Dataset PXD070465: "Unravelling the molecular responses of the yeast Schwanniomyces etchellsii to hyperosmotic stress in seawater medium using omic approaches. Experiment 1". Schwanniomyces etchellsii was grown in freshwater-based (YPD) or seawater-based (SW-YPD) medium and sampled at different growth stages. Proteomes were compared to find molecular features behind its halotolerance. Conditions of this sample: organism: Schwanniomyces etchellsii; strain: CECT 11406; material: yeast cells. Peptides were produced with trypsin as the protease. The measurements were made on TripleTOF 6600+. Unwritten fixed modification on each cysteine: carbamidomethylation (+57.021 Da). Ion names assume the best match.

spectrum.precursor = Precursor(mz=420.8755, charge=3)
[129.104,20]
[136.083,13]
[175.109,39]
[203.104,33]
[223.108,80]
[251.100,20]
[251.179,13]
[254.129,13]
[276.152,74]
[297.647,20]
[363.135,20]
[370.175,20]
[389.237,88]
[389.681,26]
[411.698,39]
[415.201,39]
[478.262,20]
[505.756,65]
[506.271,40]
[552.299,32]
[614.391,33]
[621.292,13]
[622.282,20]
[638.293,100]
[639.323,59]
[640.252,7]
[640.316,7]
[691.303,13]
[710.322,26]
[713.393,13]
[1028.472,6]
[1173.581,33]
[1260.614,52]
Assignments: y2 276.152, y3 389.237, y4 552.299, y5 639.323, y8++ 505.756, y9 1173.581, b2 251.100, b5 622.282, b6-H2O 691.303, a2 223.108, prec-NH3+++ 415.201
Interpretation: SYKDQSYIEK
Match confidence: very strong, 99%
Molecular formula: C56H85N13O20
Error: +1.0 ppm
Share of listed intensity explained: 48%
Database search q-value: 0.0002
Neutral mass: 1259.605 Da